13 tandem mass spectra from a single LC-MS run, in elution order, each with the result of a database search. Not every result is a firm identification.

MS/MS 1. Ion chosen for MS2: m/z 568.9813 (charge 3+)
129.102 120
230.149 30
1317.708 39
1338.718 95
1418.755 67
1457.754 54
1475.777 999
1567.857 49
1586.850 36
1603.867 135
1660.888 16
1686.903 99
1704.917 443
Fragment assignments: 1317.708 y11+, 1418.755 y12+ +T, 1475.777 y13+ +G, 1603.867 y14+ +K, 230.149 b2+ +TK, 1457.754 y13-H2O+, 1586.850 y14-NH3+, 1704.917 precursor+
Assignment: TKGTSSFGKRRNKTH (0.90)
Modifications: none | Monoisotopic mass: 1703.9179 Da | Intensity explained: 83% | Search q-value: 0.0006

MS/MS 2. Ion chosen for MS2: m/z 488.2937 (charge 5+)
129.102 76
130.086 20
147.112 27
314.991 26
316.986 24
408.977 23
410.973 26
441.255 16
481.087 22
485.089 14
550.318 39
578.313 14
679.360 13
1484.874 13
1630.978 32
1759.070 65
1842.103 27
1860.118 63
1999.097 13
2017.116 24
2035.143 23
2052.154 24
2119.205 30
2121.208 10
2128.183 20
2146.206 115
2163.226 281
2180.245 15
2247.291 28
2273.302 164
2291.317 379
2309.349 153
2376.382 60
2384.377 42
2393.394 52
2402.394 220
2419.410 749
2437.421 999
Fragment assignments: 147.112 y1+ +K, 1630.978 y15+, 1759.070 y16+ +K, 1860.118 y17+ +T, 441.255 b4+, 578.313 b5+ +H, 679.360 b6+ +T, 2035.143 b19+, 2163.226 b20+ +K, 2291.317 b21+ +K, 129.102 y1-H2O+, 130.086 y1-NH3+, 1842.103 y17-H2O+, 2017.116 b19-H2O+, 2146.206 b20-NH3+, 2273.302 b21-H2O+, 550.318 a5+, 2437.421 precursor+
Assignment: VRGQHTKTTGRRGRTVGVSKKK (0.90)
Modifications: none | Monoisotopic mass: 2436.4262 Da | Intensity explained: 60% | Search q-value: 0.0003 | Protein's organism: Bos taurus

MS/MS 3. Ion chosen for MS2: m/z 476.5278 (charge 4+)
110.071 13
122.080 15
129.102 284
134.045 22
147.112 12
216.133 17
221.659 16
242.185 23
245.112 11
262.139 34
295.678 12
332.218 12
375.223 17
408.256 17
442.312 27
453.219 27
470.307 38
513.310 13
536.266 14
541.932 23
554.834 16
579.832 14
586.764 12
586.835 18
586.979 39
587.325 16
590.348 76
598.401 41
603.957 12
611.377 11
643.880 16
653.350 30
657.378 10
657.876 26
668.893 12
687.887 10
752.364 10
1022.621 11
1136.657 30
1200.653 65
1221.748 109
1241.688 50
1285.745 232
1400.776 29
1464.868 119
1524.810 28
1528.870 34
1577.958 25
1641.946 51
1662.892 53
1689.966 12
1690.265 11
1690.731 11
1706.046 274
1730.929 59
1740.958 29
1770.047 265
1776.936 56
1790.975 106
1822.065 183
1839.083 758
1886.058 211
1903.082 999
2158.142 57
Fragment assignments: 134.045 y1+ +D, 262.139 y2+ +K, 375.223 y3+ +L, 590.348 y5+ +SK, 295.678 y5++, 579.832 y10++, 653.350 y11++ +M[Oxidation], 470.307 b4+, 598.401 b5+ +K, 1200.653 b10+, 657.378 b11++ +I, 1400.776 b12+ +S, 1528.870 b13+ +K, 1641.946 b14+ +L, 1770.047 b15+ +K, 245.112 y2-NH3+, 1241.688 y11-CH4SO+, 1136.657 b10-CH4SO+, 1464.868 b13-CH4SO+, 1577.958 b14-CH4SO+, 1706.046 b15-CH4SO+, 442.312 a4+, 1903.082 precursor+
Assignment: LRSLKM[Oxidation]QRNGISKLKD (0.99)
Modifications: oxidation on M6 | Monoisotopic mass: 1902.0833 Da | Intensity explained: 47% | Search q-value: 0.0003 | Protein's organism: Bos taurus

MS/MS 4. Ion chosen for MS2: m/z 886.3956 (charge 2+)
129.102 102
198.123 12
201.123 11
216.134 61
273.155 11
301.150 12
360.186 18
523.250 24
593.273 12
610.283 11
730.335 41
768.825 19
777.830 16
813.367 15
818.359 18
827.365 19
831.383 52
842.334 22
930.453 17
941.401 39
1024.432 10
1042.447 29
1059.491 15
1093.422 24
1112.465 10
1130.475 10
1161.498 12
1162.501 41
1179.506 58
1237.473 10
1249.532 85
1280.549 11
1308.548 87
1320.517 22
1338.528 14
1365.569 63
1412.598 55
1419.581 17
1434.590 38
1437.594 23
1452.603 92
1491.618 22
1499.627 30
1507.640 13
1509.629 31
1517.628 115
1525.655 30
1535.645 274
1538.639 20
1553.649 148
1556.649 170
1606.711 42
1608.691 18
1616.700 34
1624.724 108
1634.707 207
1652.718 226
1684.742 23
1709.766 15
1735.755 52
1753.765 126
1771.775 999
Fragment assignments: 593.273 y6+, 730.335 y7+ +H, 831.383 y8+ +T, 930.453 y9+ +V, 1059.491 y10+ +E, 1162.501 y11+ +C, 1249.532 y12+ +S, 1412.598 y13+ +Y, 1499.627 y14+ +S, 1556.649 y15+ +G, 1684.742 y16+ +K, 216.134 b2+ +SK, 273.155 b3+ +G, 360.186 b4+ +S, 523.250 b5+ +Y, 610.283 b6+ +S, 842.334 b8+ +CE, 941.401 b9+ +V, 1042.447 b10+ +T, 1179.506 b11+ +H, 1308.548 b12+ +E, 1365.569 b13+ +G, 1452.603 b14+ +S, 1553.649 b15+ +T, 1652.718 b16+ +V, 201.123 y2-H2O+, 813.367 y8-H2O+, 1538.639 y15-H2O+, 198.123 b2-H2O+, 1024.432 b10-H2O+, 1161.498 b11-H2O+, 1434.590 b14-H2O+, 1535.645 b15-H2O+, 1634.707 b16-H2O+, 1280.549 a12+, 1525.655 a15+, 1624.724 a16+, 1771.775 precursor+
Assignment: SKGSYSCEVTHEGSTVT (0.99)
Modifications: none | Monoisotopic mass: 1770.7730 Da | Intensity explained: 80% | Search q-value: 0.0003

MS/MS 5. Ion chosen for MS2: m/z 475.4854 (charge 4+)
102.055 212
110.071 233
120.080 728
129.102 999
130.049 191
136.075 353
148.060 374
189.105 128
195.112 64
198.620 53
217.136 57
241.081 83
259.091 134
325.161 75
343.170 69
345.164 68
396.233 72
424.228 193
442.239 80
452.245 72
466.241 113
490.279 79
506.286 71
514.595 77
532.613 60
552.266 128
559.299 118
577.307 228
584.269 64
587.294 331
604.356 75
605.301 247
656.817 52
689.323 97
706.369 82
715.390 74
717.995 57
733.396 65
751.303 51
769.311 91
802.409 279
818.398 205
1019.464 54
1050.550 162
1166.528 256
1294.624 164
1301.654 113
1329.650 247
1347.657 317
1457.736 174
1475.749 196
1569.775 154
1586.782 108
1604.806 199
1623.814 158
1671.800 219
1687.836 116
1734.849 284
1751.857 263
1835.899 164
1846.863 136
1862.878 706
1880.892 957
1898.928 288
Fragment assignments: 148.060 y1+ +E, 552.266 y4+ +KFE, 689.323 y5+ +H, 345.164 y5++, 1166.528 y9+, 1294.624 y10+ +K, 343.170 b3+ +EGR, 442.239 b4+ +V, 605.301 b5+ +Y, 733.396 b6+ +K, 1347.657 b11+, 1475.749 b12+ +K, 1751.857 b14+ +FE, 130.049 y1-H2O+, 259.091 y2-H2O+, 325.161 b3-H2O+, 424.228 b4-H2O+, 587.294 b5-H2O+, 715.390 b6-H2O+, 818.398 b7-H2O+, 466.241 b8-H2O++, 1329.650 b11-H2O+, 1457.736 b12-H2O+, 1604.806 b13-H2O+, 1734.849 b14-NH3+, 102.055 a1+, 577.307 a5+, 110.071 immonium H, 120.080 immonium F, 136.075 immonium Y
Assignment: EGRVYKCLFNHKFEE (0.99)
Modifications: none | Monoisotopic mass: 1897.9145 Da | Intensity explained: 51% | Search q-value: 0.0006 | Protein's organism: Bos taurus

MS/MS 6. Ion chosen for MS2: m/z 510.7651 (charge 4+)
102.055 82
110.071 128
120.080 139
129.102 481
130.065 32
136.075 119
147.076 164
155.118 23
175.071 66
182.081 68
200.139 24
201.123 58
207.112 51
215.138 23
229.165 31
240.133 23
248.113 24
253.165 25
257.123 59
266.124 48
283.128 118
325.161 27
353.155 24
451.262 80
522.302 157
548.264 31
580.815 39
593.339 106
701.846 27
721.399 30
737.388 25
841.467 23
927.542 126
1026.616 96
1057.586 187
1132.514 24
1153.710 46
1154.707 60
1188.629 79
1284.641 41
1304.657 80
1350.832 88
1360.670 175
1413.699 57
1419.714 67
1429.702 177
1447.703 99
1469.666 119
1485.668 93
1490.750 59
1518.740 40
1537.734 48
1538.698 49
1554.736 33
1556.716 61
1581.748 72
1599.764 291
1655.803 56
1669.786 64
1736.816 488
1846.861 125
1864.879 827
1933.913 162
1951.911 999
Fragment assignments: 451.262 y3+ +YRL, 522.302 y4+ +A, 593.339 y5+ +A, 737.388 y7+ +GS, 1057.586 b9+, 1188.629 b10+ +M, 1360.670 b12+ +DG, 1447.703 b13+ +S, 1518.740 b14+ +A, 1485.668 y13-H2O+, 1599.764 y14-NH3+, 1655.803 y15-H2O+, 253.165 b2-NH3+, 1429.702 b13-H2O+, 1419.714 a13+, 1490.750 a14+, 136.075 immonium Y
Assignment: LRPGIYRSNMDGSAAYRL (0.90)
Modifications: none | Monoisotopic mass: 2039.0371 Da | Intensity explained: 25% | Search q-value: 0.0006 | Protein's organism: Bos taurus

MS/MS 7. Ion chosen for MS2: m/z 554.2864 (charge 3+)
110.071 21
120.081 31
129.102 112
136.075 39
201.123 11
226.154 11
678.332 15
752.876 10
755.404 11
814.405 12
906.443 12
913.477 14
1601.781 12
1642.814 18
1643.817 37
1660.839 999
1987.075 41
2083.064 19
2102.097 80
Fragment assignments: 678.332 y5+, 906.443 y7+ +LD, 752.876 y13++, 755.404 b7+, 1660.839 precursor+
Assignment: RDAIVAELDREMSR (0.60)

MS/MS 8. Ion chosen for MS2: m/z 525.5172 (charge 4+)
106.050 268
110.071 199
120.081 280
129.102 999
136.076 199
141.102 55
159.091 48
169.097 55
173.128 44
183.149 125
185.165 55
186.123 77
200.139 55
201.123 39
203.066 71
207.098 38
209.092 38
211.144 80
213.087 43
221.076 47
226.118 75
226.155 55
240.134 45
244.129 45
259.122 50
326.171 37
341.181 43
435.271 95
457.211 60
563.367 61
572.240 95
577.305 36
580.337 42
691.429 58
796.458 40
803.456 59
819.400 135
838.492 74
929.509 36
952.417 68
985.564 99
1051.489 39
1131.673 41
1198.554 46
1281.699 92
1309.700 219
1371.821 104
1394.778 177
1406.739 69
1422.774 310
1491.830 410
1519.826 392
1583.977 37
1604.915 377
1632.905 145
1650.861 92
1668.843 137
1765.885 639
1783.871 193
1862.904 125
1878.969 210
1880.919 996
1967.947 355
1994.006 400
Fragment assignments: 106.050 y1+ +S, 221.076 y2+ +D, 211.144 b2+ +LP, 326.171 b3+ +D, 796.458 b7+, 1422.774 b12+, 1519.826 b13+ +P, 1632.905 b14+ +L, 1878.969 b16+ +MD, 1994.006 b17+ +D, 203.066 y2-H2O+, 1967.947 y17-H2O+, 183.149 a2+, 1394.778 a12+, 1491.830 a13+, 1604.915 a14+, 341.181 int(PDK), 457.211 int(PLMD), 572.240 int(PLMDD), 110.071 immonium H, 120.081 immonium F
Assignment: LPDKTLQFVKDHPLMDDS (0.90)
Modifications: none | Monoisotopic mass: 2098.0405 Da | Intensity explained: 42% | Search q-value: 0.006 | Protein's organism: Bos taurus

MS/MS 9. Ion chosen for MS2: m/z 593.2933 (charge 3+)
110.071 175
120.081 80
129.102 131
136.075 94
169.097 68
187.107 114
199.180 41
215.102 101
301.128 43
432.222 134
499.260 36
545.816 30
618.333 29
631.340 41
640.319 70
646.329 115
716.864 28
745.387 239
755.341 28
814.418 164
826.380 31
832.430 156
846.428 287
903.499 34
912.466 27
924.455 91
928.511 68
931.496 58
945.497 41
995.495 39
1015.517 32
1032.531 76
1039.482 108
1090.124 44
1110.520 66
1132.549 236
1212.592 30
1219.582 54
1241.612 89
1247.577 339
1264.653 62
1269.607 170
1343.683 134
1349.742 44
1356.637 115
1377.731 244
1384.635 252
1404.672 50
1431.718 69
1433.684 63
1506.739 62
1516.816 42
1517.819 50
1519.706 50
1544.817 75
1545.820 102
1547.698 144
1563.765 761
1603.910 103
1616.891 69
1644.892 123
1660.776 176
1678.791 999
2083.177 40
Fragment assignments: 432.222 y3+ +HYL, 640.319 y5+ +AH, 755.341 y6+ +D, 826.380 y7+ +A, 1343.683 y11+, 1506.739 y12+ +Y, 1563.765 y13+ +G, 1678.791 y14+ +D, 215.102 b2+ +VD, 1660.776 y14-H2O+, 187.107 a2+, 110.071 immonium H, 120.081 immonium F, 136.075 immonium Y
Assignment: VDGYFRLTADAHHYL (0.99)
Modifications: none | Monoisotopic mass: 1776.8584 Da | Intensity explained: 39% | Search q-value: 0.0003 | Protein's organism: Bos taurus
Another precursor seems to contribute: NDRIFVSVTNERLVD, charge 3, m/z 592.98; its peaks: 499.260 b4+, 631.340 y5+, 646.329 b5+, 832.430 b7+, 846.428 y7+, 931.496 b8+, 945.497 y8+, 1032.531 y9+, 1544.817 b13+

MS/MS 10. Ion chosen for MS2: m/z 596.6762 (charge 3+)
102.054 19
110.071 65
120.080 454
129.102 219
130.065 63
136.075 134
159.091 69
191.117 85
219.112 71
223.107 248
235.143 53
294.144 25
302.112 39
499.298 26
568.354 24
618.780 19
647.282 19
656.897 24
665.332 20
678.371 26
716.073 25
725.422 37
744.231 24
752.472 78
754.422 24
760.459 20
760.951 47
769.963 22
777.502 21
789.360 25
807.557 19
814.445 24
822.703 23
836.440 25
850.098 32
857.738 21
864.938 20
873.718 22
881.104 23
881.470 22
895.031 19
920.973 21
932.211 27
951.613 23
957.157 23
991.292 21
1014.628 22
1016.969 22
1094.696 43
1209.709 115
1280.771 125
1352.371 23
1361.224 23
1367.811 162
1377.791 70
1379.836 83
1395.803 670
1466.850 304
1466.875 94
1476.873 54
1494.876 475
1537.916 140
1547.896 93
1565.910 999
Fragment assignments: 223.107 y2+ +FG, 294.144 y3+ +A, 568.354 b5+, 752.472 b7+ +AL, 1094.696 b10+ +KTI, 1395.803 b12+ +DW, 1494.876 b13+ +V, 1565.910 b14+ +A, 1377.791 b12-H2O+, 1476.873 b13-H2O+, 1547.896 b14-H2O+, 1367.811 a12+, 1466.875 a13+, 1537.916 a14+, 191.117 int(AF-CO), 219.112 int(AF), 302.112 int(DW), 120.080 immonium F, 159.091 immonium W
Assignment: [Acetyl]-AGRKLALKTIDWVAFG (0.90)
Modifications: acetylation on the N-terminus | Monoisotopic mass: 1787.0094 Da | Intensity explained: 66% | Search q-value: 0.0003

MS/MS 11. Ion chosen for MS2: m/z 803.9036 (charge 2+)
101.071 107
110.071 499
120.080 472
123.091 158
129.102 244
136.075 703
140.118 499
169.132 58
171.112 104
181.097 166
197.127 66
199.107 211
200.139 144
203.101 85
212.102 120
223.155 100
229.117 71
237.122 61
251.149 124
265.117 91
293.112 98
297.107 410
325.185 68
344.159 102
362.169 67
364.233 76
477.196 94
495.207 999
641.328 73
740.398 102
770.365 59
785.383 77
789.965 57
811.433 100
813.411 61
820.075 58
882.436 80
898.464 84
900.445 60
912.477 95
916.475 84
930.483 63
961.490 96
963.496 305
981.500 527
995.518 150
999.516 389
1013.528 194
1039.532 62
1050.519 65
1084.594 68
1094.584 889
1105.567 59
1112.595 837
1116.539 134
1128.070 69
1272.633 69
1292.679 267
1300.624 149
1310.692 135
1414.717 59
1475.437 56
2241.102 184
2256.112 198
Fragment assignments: 297.107 y2+ +YD, 495.207 y4+ +PT, 197.127 b2+ +VP, 641.328 b6+, 740.398 b7+ +V, 811.433 b8+ +A, 912.477 b9+ +T, 999.516 b10+ +S, 1112.595 b11+ +L, 1310.692 b13+ +PT, 477.196 y4-H2O+, 981.500 b10-H2O+, 1094.584 b11-H2O+, 1292.679 b13-H2O+, 169.132 a2+, 1084.594 a11+, 171.112 int(VA), 181.097 int(PT-H2O), 199.107 int(PT), 237.122 int(TY-CO), 265.117 int(TY), 344.159 int(PTY-H2O), 362.169 int(PTY), 136.075 immonium Y
Assignment: VPPPYSVATSLPTYD (0.99)
Modifications: none | Monoisotopic mass: 1605.7926 Da | Intensity explained: 55% | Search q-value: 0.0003 | Protein's organism: Bos taurus

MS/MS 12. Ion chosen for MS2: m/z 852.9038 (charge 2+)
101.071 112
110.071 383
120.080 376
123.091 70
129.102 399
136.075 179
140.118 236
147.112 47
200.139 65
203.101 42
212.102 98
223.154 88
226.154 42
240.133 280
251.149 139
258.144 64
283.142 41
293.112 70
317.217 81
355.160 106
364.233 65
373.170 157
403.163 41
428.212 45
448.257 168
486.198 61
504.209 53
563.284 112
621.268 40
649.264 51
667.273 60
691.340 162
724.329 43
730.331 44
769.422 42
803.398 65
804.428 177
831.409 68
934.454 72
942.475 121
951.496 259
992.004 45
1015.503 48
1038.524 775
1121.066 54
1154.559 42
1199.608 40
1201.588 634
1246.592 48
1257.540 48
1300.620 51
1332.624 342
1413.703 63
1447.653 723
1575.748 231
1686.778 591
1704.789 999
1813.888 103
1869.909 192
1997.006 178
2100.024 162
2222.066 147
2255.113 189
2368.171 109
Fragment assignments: 147.112 y1+ +K, 317.217 y3+ +GL, 448.257 y4+ +M, 563.284 y5+ +D, 691.340 y6+ +Q, 804.428 y7+ +L, 951.496 y8+ +F, 1038.524 y9+ +S, 1201.588 y10+ +Y, 1332.624 y11+ +M, 1447.653 y12+ +D, 724.329 y12++, 1575.748 y13+ +K, 258.144 b2+ +EK, 373.170 b3+ +D, 504.209 b4+ +M, 667.273 b5+ +Y, 1257.540 b10+, 129.102 y1-H2O+, 240.133 b2-H2O+, 355.160 b3-H2O+, 486.198 b4-H2O+, 649.264 b5-H2O+, 1704.789 precursor+, 101.071 immonium Q, 120.080 immonium F, 136.075 immonium Y
Assignment: EKDMYSFLQDMGLK (0.99)
Modifications: none | Monoisotopic mass: 1703.7899 Da | Intensity explained: 63% | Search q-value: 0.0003 | Protein's organism: Bos taurus

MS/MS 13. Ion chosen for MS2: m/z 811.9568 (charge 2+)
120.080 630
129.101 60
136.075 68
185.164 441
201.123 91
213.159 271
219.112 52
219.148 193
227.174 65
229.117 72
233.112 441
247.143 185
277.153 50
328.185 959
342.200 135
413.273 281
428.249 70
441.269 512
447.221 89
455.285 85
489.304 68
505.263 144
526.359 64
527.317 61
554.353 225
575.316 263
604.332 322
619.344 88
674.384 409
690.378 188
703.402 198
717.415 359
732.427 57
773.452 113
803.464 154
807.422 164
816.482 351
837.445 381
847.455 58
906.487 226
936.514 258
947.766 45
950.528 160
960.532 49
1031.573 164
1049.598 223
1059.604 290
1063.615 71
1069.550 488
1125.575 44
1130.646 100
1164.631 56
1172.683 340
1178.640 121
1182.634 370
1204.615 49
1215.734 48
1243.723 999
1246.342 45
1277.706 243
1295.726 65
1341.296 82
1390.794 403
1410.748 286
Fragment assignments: 233.112 y2+ +VD, 807.422 y7+, 906.487 y8+ +V, 1069.550 y9+ +Y, 1182.634 y10+ +L, 1295.726 y11+ +I, 1410.748 y12+ +D, 213.159 b2+ +IV, 328.185 b3+ +D, 441.269 b4+ +I, 554.353 b5+ +L, 717.415 b6+ +Y, 816.482 b7+ +V, 1059.604 b9+ +KD, 1172.683 b10+ +L, 1243.723 b11+ +A, 1390.794 b12+ +F, 1164.631 y10-H2O+, 1277.706 y11-H2O+, 185.164 a2+, 413.273 a4+, 526.359 a5+, 1215.734 a11+, 201.123 int(DI-CO), 219.112 int(AF), 219.148 int(FV-CO), 227.174 int(IL), 229.117 int(DI), 247.143 int(FV), 277.153 int(LY), 342.200 int(DIL), 428.249 int(KDLA), 447.221 int(DLAF), 489.304 int(ILYV), 505.263 int(DILY), 120.080 immonium F, 136.075 immonium Y
Assignment: IVDILYVKDLAFVD (0.99)
Modifications: none | Monoisotopic mass: 1621.8967 Da | Intensity explained: 72% | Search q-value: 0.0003 | Protein's organism: Bos taurus

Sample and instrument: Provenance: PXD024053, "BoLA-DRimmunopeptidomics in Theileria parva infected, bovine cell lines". Biological source: Bos taurus. Cell lysis, BoLA-I depletion then BoLA-DR immunoaffinity capture (ILA-21), acid elution, RP-HPLC fractionation with odd/even pooling; nanoLC-MS/MS on PepMap C18, HCD top20 on Orbitrap Fusion Lumos or Q Exactive HF-X. The analysis was done without digesting the sample with a protease.